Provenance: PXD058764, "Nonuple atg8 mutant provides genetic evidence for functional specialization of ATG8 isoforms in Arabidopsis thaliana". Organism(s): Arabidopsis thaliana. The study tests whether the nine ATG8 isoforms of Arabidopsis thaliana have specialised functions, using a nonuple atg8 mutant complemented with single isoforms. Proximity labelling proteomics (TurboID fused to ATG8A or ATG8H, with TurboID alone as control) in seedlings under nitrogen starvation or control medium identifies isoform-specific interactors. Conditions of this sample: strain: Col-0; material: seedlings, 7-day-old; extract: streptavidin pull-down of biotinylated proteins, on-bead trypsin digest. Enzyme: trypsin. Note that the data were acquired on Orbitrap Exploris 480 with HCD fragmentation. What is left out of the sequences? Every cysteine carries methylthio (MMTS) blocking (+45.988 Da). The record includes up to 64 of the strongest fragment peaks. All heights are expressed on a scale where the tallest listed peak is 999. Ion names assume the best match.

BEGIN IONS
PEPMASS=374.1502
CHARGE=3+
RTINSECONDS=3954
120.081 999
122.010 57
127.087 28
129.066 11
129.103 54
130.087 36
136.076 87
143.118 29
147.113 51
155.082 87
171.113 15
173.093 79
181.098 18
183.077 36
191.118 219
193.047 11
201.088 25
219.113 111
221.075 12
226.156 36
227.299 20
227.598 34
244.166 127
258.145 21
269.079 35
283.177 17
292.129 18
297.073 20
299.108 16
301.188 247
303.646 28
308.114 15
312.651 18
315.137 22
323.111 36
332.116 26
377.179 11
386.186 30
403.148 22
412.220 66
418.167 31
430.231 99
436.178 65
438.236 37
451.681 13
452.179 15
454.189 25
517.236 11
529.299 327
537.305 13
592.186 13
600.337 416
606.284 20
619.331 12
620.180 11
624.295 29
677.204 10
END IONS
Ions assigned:
147.113  y1 +K
244.166  y2 +P
301.188  y3 +G
454.189  y4 +E[Cation:Al]
227.598  y4 2+
624.295  y6 +AV
312.651  y6 2+
386.186  y7 2+ +F
201.088  b2 +EA
129.103  y1-H2O
130.087  y1-NH3
226.156  y2-H2O
283.177  y3-H2O
436.178  y4-H2O
606.284  y6-H2O
303.646  y6-H2O 2+
377.179  y7-H2O 2+
451.681  y8-H2O 2+
183.077  b2-H2O
173.093  a2
127.087  int GP-CO
143.118  int AV-CO
155.082  int GP
171.113  int AV
191.118  int FA-CO
219.113  int FA
269.079  int CF-CO
297.073  int CF
120.081  immonium F
Peptide matches:
1) EACFAVEGPK with an aluminium ion in place of three protons (+23.958 Da); the site is not settled (prob. 90%)
Protein match: Albumin (ALB, P02769) | Precursor neutral mass: 1119.429 Da